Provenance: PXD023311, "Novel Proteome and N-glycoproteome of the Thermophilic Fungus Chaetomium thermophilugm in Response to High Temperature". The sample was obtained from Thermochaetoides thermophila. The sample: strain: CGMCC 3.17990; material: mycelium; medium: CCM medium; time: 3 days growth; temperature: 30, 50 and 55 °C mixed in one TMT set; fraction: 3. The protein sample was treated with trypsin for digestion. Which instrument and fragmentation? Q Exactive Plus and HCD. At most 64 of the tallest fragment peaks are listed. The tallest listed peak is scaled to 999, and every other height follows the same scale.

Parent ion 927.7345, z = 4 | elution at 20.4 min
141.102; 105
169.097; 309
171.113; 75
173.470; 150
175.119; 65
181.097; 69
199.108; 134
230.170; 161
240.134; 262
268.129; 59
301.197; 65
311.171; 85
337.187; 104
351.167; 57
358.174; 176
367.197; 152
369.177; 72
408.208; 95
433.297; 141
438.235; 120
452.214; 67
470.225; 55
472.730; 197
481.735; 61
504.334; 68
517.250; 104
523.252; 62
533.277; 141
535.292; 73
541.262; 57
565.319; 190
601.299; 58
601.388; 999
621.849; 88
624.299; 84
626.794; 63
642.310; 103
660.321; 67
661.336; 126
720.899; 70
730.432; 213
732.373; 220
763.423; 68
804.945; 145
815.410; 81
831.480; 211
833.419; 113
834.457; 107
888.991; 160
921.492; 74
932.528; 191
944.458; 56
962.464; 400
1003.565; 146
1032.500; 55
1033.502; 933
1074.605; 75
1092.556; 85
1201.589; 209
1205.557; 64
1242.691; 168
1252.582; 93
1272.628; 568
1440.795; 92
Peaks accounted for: nothing assigned
Rank 1: unidentified